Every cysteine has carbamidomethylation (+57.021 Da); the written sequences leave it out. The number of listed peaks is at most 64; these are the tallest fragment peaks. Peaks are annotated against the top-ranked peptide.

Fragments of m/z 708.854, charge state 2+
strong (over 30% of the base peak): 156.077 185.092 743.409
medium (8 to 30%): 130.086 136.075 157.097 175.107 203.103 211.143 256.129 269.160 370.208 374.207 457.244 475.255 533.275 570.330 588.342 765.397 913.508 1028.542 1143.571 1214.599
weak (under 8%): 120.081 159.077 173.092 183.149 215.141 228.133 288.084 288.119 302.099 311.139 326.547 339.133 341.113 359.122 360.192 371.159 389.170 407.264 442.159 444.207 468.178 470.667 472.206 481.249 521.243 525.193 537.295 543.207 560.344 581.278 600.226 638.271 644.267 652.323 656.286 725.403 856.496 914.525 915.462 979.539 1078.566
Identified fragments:
* 156.08 = y1
* 269.16 = y2
* 370.21 = y3
* 533.28 = y4
* 743.41 = y6
* 856.50 = y7
* 913.51 = y8
* 1028.54 = y9
* 1143.57 = y10
* 1214.60 = y11
* 203.10 = b2
* 389.17 = b4
* 725.40 = y6-H2O
* 185.09 = b2-H2O
* 256.13 = b3-H2O
* 371.16 = b4-H2O
* 543.21 = b6-H2O
* 656.29 = b7-H2O
* 175.11 = a2
* 173.09 = TA internal
* 183.15 = LP-CO internal
* 211.14 = LP internal
* 215.14 = TI internal
* 288.08 = DDG internal
* 288.12 = TAD internal
* 302.10 = ADD internal
* 359.12 = ADDG internal
* 374.21 = PLY internal
* 475.26 = PLYT internal
* 588.34 = PLYTI internal
* 136.08 = immonium Y
Call: TTADDGLPLYTIH [0.99]
Modifications: none
Molecular formula: C63H97N15O22
Calculated mass: 1415.6933 Da
Matched intensity: 72%
Bond coverage: 10 of 12
Order not fixed by the main ion series: P8-L9

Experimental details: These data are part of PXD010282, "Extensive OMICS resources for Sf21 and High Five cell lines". Organisms in this study: Spodoptera frugiperda and Trichoplusia ni. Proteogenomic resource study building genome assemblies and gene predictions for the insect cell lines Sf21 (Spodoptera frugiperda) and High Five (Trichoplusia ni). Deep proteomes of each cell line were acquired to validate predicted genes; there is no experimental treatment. The proteins were cleaved with trypsin. Fragment m/z values are singly charged equivalents where a charge could be assigned, and as recorded otherwise.